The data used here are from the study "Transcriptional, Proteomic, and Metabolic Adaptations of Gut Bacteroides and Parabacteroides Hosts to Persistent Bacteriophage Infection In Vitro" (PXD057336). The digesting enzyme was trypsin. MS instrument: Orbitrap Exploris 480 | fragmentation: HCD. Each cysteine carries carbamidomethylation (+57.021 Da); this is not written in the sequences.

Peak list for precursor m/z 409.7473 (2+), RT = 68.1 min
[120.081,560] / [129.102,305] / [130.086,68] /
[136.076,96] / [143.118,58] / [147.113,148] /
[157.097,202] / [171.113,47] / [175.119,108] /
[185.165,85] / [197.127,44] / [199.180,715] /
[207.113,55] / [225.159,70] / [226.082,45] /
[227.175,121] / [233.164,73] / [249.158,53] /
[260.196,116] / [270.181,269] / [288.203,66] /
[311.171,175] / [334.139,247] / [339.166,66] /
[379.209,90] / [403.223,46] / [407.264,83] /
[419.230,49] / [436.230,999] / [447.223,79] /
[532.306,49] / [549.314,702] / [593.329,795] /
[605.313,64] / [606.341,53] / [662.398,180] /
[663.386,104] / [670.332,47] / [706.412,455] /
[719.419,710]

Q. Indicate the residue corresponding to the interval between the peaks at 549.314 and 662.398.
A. With a residue mass of 113.084, leucine or isoleucine (L/I) matches the gap of 113.084.

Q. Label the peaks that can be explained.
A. F immonium at 120.081 | a2 at 129.102 | internal GL-CO at 143.118 | b2 at 157.097 | internal GL at 171.113 | y1 at 175.119 | internal LI-CO at 199.180 | internal LI at 227.175 | b3 at 270.181 | y3 at 379.209 | y4 at 436.230 | y5 at 549.314 | y6 at 662.398 | y7 at 719.419

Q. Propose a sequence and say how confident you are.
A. VGLIGFGR (high); or VGIIGFGR (very low)